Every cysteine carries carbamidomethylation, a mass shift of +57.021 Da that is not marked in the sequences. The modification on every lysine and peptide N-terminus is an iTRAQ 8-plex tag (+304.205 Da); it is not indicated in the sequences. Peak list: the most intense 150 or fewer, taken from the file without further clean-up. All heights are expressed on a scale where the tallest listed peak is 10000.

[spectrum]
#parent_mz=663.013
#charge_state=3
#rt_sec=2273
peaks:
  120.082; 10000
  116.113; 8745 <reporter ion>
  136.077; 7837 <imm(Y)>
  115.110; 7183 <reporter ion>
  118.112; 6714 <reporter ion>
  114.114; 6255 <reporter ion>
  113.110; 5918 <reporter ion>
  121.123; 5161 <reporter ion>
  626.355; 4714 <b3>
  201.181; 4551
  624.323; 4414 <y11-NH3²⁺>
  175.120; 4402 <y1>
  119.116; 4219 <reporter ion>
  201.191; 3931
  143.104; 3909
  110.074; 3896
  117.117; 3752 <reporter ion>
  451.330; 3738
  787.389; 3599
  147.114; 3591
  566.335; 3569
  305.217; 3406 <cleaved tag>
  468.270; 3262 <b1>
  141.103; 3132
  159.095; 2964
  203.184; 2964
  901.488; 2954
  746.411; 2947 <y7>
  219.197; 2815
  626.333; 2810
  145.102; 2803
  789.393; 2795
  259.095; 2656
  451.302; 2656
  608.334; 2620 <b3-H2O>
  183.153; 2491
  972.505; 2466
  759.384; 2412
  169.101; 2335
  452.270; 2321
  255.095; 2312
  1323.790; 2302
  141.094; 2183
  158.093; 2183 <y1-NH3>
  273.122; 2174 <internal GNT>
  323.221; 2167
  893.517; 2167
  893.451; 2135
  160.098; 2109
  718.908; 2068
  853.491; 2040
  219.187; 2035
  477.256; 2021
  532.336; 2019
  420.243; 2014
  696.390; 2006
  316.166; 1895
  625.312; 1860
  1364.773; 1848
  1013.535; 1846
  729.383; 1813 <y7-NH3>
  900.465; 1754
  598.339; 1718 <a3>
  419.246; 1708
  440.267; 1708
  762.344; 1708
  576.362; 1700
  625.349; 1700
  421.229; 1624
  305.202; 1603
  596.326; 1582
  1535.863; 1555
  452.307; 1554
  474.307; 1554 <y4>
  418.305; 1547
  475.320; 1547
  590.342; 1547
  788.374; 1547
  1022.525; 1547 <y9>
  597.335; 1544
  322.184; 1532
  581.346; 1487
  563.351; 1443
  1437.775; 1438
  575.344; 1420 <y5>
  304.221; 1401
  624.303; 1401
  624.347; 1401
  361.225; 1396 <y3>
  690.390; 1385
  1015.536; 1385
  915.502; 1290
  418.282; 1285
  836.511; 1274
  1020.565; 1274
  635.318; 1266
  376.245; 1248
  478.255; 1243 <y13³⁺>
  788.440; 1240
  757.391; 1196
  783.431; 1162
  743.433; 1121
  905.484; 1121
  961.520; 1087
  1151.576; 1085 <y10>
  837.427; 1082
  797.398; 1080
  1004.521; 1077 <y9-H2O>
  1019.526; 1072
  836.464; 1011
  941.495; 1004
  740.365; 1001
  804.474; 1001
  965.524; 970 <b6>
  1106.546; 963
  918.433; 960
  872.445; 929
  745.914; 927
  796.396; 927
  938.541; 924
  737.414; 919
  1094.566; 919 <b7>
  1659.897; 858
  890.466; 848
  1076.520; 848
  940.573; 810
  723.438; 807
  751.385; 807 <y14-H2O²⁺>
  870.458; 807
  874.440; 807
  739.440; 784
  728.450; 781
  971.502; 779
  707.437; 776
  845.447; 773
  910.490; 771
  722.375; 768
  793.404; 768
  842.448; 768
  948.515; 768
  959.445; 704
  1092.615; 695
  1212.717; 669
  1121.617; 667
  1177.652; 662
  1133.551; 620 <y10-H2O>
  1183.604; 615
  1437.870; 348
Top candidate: YSAPIEEFGNTLVSR (0.99)
Formula: C82[13C]7H139N22[15N]O28
Theoretical neutral mass: 1986.0365 Da
Backbone bonds with an ion: 11 of 14
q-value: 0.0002
Precursor neutral mass: 1986.017 Da
Residues whose order the peaks leave open: P4-I5, G9-N10, V13-S14

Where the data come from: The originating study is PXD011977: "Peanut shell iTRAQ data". Derived from Arachis hypogaea. Sample details: run type: fraction series; material: shell; extract: high-pH reversed-phase peptide fraction; itraq channels: mixed treatment conditions. Digestion protease: trypsin. Mass spectrometer: TripleTOF 5600.